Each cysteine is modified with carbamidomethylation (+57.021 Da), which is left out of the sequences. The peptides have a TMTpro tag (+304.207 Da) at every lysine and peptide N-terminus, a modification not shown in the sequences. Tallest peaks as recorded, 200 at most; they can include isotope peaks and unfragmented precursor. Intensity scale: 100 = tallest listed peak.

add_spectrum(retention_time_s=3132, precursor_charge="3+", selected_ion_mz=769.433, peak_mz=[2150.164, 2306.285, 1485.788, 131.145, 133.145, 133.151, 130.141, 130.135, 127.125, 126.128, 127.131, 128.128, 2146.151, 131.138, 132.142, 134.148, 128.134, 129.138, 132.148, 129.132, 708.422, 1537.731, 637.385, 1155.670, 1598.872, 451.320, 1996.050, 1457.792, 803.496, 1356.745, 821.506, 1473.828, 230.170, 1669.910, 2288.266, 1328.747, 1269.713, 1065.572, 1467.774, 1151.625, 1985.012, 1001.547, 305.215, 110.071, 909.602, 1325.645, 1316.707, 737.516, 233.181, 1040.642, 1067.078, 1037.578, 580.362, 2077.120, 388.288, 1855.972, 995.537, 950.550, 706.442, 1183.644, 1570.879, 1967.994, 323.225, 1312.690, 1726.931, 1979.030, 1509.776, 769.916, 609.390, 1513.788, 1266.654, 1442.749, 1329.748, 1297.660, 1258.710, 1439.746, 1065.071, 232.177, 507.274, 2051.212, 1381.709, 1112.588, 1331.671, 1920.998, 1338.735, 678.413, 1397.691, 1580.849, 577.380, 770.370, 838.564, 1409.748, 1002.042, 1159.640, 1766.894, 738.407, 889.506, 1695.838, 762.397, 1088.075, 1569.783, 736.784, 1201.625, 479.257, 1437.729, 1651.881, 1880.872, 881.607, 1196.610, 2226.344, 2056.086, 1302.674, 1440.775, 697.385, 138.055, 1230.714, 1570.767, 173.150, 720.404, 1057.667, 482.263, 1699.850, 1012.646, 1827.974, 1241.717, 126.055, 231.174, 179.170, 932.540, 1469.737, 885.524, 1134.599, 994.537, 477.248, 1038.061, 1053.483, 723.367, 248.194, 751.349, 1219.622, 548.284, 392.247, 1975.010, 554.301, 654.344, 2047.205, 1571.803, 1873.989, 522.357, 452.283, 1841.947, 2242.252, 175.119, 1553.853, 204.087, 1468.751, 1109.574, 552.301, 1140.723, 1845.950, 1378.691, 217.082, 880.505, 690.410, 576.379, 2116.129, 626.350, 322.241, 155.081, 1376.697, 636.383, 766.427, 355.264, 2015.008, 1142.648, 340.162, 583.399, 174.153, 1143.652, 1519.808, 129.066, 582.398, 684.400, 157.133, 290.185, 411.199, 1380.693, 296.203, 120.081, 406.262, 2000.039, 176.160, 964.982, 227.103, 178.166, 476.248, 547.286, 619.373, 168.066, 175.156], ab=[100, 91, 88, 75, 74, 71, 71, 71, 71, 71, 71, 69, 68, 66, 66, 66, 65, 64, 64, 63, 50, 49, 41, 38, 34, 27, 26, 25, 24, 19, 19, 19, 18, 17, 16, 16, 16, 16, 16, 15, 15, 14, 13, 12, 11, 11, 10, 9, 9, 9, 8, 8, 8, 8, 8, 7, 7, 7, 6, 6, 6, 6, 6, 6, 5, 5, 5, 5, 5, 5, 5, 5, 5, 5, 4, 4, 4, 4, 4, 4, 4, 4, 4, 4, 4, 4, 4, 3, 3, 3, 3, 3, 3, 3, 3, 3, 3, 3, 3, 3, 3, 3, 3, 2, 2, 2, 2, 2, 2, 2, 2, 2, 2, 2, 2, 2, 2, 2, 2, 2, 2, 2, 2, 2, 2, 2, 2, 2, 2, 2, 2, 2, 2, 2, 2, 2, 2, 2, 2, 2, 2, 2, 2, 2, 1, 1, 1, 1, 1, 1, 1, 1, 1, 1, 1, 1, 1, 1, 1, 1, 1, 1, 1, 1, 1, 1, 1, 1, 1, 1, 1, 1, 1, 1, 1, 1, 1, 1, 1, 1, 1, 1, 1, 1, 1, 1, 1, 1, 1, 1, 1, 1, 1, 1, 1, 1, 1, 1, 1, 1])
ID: KTAMDNSEIAGEK
Confidence in the match: 99%
Other candidates: nothing close
Formula: C80[13C]21H171N19[15N]6O32S
Calculated mass: 2305.2769 Da
Share of listed intensity explained: 72%
Bond coverage: 12 of 12
Protein match: MICOS complex subunit Mic60 (Immt, Q3KR86)
Species: Rattus norvegicus
Neutral mass: 2305.277 Da
Termini: one end was not made by the enzyme
Explained peaks:
| m/z | ion |
|---|---|
| 451.320 | y1 |
| 580.362 | y2 |
| 637.385 | y3 |
| 708.422 | y4 |
| 821.506 | y5 |
| 950.550 | y6 |
| 1037.578 | y7 |
| 1151.625 | y8 |
| 1266.654 | y9 |
| 1397.691 | y10 |
| 1569.783 | y12 |
| 737.516 | b1 |
| 838.564 | b2 |
| 909.602 | b3 |
| 1040.642 | b4 |
| 1155.670 | b5 |
| 1269.713 | b6 |
| 1356.745 | b7 |
| 1485.788 | b8 |
| 1598.872 | b9 |
| 1669.910 | b10 |
| 1726.931 | b11 |
| 1855.972 | b12 |
| 619.373 | y3-H2O |
| 690.410 | y4-H2O |
| 803.496 | y5-H2O |
| 932.540 | y6-H2O |
| 1134.599 | y8-NH3 |
| 626.350 | b6-H2O 2+ |
| 1338.735 | b7-H2O |
| 1467.774 | b8-H2O |
| 1580.849 | b9-H2O |
| 881.607 | a3 |
| 1012.646 | a4 |
| 1241.717 | a6 |
| 1328.747 | a7 |
| 1457.792 | a8 |
| 1570.879 | a9 |
| 1827.974 | a12 |
| 2306.285 | prec |
| 129.066 | AG internal |
| 217.082 | SE internal |
| 305.215 | intact tag |
| 126.128 | tag reporter |
| 127.125 | tag reporter |
| 127.131 | tag reporter |
| 128.128 | tag reporter |
| 128.134 | tag reporter |
| 129.132 | tag reporter |
| 129.138 | tag reporter |
| 130.135 | tag reporter |
| 130.141 | tag reporter |
| 131.138 | tag reporter |
| 131.145 | tag reporter |
| 132.142 | tag reporter |
| 132.148 | tag reporter |
| 133.145 | tag reporter |
| 133.151 | tag reporter |
| 134.148 | tag reporter |
| 1329.748 | a7 isotope |

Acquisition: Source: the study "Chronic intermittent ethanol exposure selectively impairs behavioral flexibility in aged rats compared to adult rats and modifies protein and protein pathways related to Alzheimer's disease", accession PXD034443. Sample: Rattus norvegicus. Experimental condition: material: hippocampus; time: young adult (8 weeks old at start); tmt mix: ethanol gavage and water gavage rats; fraction: 3. Protease used: trypsin. Mass spectrometer used: Q Exactive HF.